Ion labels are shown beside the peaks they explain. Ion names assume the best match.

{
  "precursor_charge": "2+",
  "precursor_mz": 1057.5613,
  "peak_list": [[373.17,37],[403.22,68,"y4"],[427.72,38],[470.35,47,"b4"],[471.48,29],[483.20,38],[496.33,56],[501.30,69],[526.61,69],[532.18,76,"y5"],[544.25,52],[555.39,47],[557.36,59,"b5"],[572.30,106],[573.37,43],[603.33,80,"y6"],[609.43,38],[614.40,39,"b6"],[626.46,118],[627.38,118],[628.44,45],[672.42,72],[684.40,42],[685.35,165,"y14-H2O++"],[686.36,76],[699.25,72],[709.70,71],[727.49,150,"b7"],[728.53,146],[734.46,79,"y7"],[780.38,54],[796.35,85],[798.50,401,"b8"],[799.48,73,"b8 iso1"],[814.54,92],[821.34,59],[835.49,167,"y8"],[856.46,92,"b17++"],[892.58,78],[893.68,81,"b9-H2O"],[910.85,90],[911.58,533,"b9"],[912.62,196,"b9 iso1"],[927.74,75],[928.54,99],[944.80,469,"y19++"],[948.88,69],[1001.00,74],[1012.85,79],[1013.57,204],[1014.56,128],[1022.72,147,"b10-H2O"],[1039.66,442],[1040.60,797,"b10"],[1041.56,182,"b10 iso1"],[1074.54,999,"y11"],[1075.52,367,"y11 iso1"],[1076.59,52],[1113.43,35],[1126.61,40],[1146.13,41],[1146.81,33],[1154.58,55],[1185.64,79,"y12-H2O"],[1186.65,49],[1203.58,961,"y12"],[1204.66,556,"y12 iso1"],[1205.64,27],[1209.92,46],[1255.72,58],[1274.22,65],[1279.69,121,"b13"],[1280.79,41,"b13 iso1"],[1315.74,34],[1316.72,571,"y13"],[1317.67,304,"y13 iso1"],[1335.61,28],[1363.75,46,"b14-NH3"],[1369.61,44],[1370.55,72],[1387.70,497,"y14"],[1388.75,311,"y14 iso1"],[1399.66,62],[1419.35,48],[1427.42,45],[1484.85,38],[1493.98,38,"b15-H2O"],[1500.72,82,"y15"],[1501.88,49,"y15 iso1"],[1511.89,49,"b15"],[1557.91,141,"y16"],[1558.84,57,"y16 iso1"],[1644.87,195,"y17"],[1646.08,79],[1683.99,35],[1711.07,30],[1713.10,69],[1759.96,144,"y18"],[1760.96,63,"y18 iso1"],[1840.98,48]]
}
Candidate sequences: {"ILKDSGLAIEPAATMAEGAQK": "very strong, 99%"}
Chemical formula: C91H156N24O31S; Theoretical neutral mass: 2113.1089 Da; Precursor mass error: -0.4 ppm; Bond coverage: 14 of 20; Species: Staphylococcus aureus; Measured neutral mass: 2113.108 Da

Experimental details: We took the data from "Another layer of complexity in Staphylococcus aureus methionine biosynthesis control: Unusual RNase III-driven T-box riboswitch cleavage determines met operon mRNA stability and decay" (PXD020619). The origin of the sample is Staphylococcus aureus subsp. aureus str. Newman. Sample details: strain: Newman; material: cells; medium: chemically defined medium without methionine; treatment: methionine addition after methionine deprivation; dose: 10 mM methionine. Digest: trypsin. MS2 resolution: low (0.5 m/z tolerance).